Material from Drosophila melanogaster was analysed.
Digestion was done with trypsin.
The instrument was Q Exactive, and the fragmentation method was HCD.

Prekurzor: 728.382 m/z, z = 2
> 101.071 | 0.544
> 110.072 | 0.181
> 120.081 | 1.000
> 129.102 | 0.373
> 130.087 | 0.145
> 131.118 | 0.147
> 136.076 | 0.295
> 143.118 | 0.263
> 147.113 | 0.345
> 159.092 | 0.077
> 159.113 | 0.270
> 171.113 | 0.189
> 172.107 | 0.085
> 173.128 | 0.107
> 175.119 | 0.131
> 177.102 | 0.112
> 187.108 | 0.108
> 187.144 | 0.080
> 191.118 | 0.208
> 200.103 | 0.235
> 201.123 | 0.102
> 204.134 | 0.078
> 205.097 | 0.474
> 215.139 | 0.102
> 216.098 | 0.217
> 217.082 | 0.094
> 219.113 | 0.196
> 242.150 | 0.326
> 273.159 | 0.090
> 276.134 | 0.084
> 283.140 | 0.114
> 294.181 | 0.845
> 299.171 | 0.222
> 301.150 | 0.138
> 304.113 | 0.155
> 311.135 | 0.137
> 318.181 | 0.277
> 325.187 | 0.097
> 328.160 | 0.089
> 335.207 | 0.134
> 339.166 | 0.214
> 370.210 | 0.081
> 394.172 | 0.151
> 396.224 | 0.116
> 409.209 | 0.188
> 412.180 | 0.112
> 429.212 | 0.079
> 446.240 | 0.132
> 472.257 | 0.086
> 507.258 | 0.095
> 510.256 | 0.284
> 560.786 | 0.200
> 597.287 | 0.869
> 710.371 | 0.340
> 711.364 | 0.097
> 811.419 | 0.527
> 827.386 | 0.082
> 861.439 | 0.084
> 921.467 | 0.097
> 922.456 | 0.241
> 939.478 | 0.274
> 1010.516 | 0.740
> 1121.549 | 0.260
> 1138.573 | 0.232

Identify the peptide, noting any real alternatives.
* FGIQAQTISTDFK 90%

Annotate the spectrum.
m/z 147.113: y1
m/z 294.181: y2
m/z 409.209: y3
m/z 510.256: y4
m/z 597.287: y5
m/z 710.371: y6
m/z 811.419: y7
m/z 939.478: y8
m/z 1010.516: y9
m/z 1138.573: y10
m/z 205.097: b2
m/z 318.181: b3
m/z 446.240: b4
m/z 129.102: y1-H2O
m/z 130.087: y1-NH3
m/z 921.467: y8-H2O
m/z 922.456: y8-NH3
m/z 1121.549: y10-NH3
m/z 560.786: y10-H2O 2+
m/z 429.212: b4-NH3
m/z 177.102: a2
m/z 143.118: internal-GI-CO
m/z 171.113: internal-GI
m/z 172.107: internal-QA-CO
m/z 173.128: internal-IS-CO
m/z 187.144: internal-TI-CO
m/z 200.103: internal-QA
m/z 201.123: internal-IS
m/z 215.139: internal-TI
m/z 217.082: internal-TD
m/z 242.150: internal-IQ
m/z 283.140: internal-AQT-H2O
m/z 299.171: internal-GIQ
m/z 301.150: internal-AQT
m/z 304.113: internal-STD
m/z 328.160: internal-QAQ
m/z 370.210: internal-GIQA
m/z 101.071: immonium Q
m/z 120.081: immonium F

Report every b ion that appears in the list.
b2, b3 and b4.

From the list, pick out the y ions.
y1, y2, y3, y4, y5, y6, y7, y8, y9 and y10.

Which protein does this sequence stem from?
Proteasome subunit beta type-3 (Prosbeta3, Q9XYN7), residues 28 to 40.